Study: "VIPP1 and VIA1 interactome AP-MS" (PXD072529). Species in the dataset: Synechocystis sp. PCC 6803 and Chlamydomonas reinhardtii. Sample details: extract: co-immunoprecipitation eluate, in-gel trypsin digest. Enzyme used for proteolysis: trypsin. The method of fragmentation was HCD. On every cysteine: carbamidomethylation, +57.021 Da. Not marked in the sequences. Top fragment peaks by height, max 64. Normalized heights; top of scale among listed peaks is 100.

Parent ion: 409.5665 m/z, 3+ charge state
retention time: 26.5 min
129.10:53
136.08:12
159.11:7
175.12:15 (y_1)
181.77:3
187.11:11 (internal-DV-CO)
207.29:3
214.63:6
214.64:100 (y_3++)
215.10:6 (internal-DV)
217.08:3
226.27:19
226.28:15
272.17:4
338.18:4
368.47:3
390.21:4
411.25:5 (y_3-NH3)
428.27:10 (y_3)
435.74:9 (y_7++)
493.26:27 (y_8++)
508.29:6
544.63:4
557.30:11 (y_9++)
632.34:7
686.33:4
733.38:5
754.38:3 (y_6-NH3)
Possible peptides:
1) IKDVVEDPRR: 99%
Modifications: none
Elemental formula: C52H91N17O17
Error: -0.2 ppm
Explained intensity: 54%
From protein: dihydrolipoyllysine-residue succinyltransferase (CHLRE_07g343700v5, A8ITS8)
Residues: 436-445
Neutral mass: 1225.678 Da
Residues the ladder does not order: V4-D7, P8-R9